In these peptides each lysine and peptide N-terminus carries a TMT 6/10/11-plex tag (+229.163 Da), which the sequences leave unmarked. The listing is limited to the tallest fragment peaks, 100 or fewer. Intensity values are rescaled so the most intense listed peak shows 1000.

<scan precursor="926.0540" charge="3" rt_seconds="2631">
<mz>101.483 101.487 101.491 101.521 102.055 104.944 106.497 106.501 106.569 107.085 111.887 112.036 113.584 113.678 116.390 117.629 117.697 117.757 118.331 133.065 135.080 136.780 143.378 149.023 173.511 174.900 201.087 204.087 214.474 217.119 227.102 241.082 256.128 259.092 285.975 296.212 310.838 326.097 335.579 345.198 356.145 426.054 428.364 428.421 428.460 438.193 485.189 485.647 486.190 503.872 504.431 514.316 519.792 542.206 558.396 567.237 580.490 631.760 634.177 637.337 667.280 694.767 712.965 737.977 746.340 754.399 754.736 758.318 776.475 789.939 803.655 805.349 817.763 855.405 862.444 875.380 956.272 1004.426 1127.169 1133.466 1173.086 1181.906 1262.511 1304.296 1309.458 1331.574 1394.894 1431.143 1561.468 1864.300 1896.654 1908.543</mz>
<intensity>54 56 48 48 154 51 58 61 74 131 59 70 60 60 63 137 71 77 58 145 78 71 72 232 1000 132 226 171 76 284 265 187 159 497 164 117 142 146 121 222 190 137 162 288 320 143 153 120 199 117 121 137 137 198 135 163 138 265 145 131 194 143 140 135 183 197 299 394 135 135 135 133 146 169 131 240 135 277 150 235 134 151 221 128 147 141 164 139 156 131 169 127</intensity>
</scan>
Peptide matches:
#1 EEEEEEEEEEASTEYGHQAHR (0.45)
Observed mass: 2775.140 Da
Interpreted peaks:
b4 746.340
b5 875.380
b6 1004.426
b7 1133.466
b8 1262.511
imm E 102.055

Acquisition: The sample material stems from Homo sapiens. The proteins underwent trypsin digestion. How were the spectra acquired? On LTQ Orbitrap, using HCD.